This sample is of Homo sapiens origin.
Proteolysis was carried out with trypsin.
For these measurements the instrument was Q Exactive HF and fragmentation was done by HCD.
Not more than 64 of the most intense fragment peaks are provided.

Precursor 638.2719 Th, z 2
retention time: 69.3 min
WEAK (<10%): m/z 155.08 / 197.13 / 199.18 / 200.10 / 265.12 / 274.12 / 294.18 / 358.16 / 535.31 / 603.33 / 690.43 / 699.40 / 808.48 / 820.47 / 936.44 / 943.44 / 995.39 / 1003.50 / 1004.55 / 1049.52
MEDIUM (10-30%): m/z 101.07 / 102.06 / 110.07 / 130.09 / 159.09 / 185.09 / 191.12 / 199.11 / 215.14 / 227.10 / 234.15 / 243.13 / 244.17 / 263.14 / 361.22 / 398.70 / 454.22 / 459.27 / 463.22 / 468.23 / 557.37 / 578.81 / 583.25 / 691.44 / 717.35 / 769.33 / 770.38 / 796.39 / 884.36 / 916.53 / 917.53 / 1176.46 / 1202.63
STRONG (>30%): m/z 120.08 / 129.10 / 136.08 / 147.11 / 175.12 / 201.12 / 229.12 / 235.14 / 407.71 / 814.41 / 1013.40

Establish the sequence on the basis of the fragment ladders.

With a charge of 2+, the precursor at m/z 638.2719 amounts to 1274.529 Da as a neutral molecule.

y series from the C-terminal end, starting value H2O + H+ (19.018):
y1 147.11: +128.09 = K
y2 294.18: +147.07 = F
y3 468.23: +174.05 = C(+71.04)
y4 583.25: +115.02 = D
y5 769.33: +186.08 = W
y6 884.36: +115.03 = D
y7 1013.40: +129.04 = E
y8 1176.46: +163.06 = Y
The whole peptide (MH+) lies 99.08 above the last y ion, matching V

The matched sequence, VYEDWDC(pam)FK, has a theoretical mass of 1274.528 Da.

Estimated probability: 0.99
Explained peaks: 102.06 (imm E), 120.08 (imm F), 129.10 (y1-H2O), 130.09 (y1-NH3), 136.08 (imm Y), 147.11 (y1), 159.09 (imm W), 235.14 (a2), 263.14 (b2), 294.18 (y2), 468.23 (y3), 583.25 (y4), 769.33 (y5), 884.36 (y6), 995.39 (y7-H2O), 1013.40 (y7), 1176.46 (y8)